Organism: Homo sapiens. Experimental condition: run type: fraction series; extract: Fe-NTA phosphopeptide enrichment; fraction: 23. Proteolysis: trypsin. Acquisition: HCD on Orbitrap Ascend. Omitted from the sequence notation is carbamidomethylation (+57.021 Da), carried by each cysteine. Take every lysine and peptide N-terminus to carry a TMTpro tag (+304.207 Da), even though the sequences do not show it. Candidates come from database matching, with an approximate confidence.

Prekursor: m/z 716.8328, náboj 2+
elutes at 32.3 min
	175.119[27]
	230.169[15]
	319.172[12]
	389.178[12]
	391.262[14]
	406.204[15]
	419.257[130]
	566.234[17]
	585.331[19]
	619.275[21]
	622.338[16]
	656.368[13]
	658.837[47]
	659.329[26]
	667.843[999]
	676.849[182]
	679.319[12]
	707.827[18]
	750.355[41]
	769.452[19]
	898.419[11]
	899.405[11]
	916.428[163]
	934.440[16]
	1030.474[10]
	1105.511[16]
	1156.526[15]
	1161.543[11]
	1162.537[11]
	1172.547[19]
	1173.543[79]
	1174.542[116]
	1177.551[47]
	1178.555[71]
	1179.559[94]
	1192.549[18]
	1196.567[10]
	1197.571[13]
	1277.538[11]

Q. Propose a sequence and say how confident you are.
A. NPS[+79.9663]ALCSGSR (0.99)

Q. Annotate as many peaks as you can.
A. 175.119 = y1, 319.172 = y3, 406.204 = y4, 566.234 = y5, 679.319 = y6, 750.355 = y7, 419.257 = b1, 389.178 = y4-17, 916.428 = y9-98, 585.331 = b3-98, 656.368 = b4-98, 769.452 = b5-98, 391.262 = a1, 667.843 = p-98(2+), 707.827 = p-18(2+)